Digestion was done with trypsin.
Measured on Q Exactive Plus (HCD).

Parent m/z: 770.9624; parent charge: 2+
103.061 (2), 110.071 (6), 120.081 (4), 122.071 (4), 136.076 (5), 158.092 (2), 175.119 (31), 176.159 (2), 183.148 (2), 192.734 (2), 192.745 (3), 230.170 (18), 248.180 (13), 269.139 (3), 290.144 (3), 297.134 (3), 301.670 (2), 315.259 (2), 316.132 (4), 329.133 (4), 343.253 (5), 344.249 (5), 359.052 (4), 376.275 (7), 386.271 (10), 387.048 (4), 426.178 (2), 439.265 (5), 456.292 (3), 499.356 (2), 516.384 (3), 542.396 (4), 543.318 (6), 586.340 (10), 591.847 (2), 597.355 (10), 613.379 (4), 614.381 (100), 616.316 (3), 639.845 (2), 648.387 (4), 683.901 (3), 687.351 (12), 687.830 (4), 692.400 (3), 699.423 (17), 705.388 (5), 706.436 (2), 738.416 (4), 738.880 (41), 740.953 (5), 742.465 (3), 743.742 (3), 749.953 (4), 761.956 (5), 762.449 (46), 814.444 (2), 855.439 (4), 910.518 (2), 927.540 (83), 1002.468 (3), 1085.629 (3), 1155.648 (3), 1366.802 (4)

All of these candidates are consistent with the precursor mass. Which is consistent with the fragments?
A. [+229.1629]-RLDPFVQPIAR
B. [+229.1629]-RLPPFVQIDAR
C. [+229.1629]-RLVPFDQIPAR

Best fit: A

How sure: secure, 99%
Fragment ions: 120.081: immonium F | 158.092: y1-NH3 | 175.119: y1 | 230.170: tag ion | 386.271: b1 | 439.265: y4-NH3 | 456.292: y4 | 499.356: b2 | 543.318: b7(2+) | 591.847: b8(2+) | 597.355: b3-NH3 | 614.381: b3 | 648.387: b9(2+) | 683.901: b10(2+) | 761.956: prec-H2O(2+) | 762.449: prec-NH3(2+) | 910.518: y8-NH3 | 927.540: y8 | 1085.629: b7 | 1155.648: y10 | 1366.802: b10